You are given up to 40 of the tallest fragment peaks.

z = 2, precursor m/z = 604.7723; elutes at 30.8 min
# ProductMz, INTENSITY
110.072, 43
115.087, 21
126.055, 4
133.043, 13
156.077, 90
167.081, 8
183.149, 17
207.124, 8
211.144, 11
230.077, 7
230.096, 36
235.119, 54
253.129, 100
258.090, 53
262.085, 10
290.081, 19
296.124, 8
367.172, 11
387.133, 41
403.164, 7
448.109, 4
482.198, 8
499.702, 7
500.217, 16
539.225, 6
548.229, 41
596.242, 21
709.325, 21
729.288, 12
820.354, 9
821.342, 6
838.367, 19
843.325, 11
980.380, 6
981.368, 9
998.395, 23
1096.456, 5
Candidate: IPC[Carbamidomethyl]EINDNPH
Reliability: 99%
Mods: carbamidomethylation on C3
Formula: C50H77N15O18S
Monoisotopic mass: 1207.5292 Da
Precursor error: +0.7 ppm
Backbone bonds with an ion: 9 of 9
Protein match: Peptidyl-prolyl cis-trans isomerase (rot, P29820)
Residues: 69-78
Organism: Synechococcus elongatus
Specificity: one end was not made by the enzyme
Peak identities:
156.077	y1
253.129	y2
367.172	y3
482.198	y4
596.242	y5
709.325	y6
838.367	y7
998.395	y8
499.702	y8++
548.229	y9++
211.144	b2
500.217	b4
235.119	y2-H2O
820.354	y7-H2O
821.342	y7-NH3
980.380	y8-H2O
981.368	y8-NH3
539.225	y9-H2O++
183.149	a2
230.077	ND internal
230.096	PC[Carbamidomethyl]-CO internal
258.090	PC[Carbamidomethyl] internal
262.085	C[Carbamidomethyl]E-CO internal
290.081	C[Carbamidomethyl]E internal
387.133	PC[Carbamidomethyl]E internal
403.164	C[Carbamidomethyl]EI internal
729.288	PC[Carbamidomethyl]EIND internal
110.072	immonium H
133.043	immonium C(cam)

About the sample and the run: Sample from Synechococcus elongatus PCC 7942 = FACHB-805. Recorded for this sample: strain: PCC 7942; material: isolated thylakoid membranes; genotype: wild type; medium: BG11; treatment: growth light (40 µmol photons m-2 s-1); time: 14 days. Proteins were subjected to digestion with trypsin. Measured on Q Exactive.